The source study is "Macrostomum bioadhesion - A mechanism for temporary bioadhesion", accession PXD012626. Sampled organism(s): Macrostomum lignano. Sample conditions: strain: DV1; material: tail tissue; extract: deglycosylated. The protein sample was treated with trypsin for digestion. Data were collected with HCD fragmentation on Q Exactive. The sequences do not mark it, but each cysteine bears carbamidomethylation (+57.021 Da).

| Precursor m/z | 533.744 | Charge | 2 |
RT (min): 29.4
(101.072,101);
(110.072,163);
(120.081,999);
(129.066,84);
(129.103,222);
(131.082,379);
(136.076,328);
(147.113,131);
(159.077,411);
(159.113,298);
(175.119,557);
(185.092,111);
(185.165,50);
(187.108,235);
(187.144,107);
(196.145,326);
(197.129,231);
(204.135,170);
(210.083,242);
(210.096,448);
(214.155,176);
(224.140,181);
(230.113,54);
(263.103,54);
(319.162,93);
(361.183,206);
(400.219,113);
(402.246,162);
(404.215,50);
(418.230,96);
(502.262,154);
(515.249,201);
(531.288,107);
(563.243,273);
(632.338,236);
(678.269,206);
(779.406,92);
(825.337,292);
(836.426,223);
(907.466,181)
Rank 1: QLFDSDADR (near certain, 99%)
PTMs: none
Molecular formula: C44H67N13O18
Theoretical neutral mass: 1065.4727 Da
Share of listed intensity explained: 34%
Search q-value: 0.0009
Measured neutral mass: 1065.473 Da
Ion assignments:
- 101.072: a1
- 120.081: Imm-F
- 175.119: y1
- 214.155: a2
- 224.140: b2-H2O
- 361.183: y3
- 563.243: y5
- 678.269: y6
- 825.337: y7